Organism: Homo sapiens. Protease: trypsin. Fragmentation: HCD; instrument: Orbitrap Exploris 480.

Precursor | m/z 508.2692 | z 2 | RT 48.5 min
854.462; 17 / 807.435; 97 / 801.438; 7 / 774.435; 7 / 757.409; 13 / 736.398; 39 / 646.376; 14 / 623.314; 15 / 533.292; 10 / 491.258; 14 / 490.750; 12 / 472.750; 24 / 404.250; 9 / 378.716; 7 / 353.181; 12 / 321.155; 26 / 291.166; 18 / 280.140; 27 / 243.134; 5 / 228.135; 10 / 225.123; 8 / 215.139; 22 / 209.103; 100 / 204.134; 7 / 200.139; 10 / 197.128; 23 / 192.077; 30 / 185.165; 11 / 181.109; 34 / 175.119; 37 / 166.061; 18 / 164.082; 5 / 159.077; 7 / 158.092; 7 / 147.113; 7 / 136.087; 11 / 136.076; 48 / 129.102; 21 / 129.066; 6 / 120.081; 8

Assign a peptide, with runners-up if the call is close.
AHALDGLYR
Assignment confidence: confident, 99%

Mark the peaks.
- 136.076: imm. Y
- 158.092: y1-NH3
- 175.119: y1
- 181.109: a2
- 209.103: b2
- 280.140: b3
- 321.155: y2-NH3
- 472.750: y8++
- 491.258: y4-NH3
- 623.314: y5
- 736.398: y6
- 807.435: y7

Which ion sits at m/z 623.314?
The peak at m/z 623.314 is y5: the last 5 residues (DGLYR), charge 1+.

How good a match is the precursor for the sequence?
Using the theoretical m/z of 508.2696, one obtains an error of -0.8 ppm.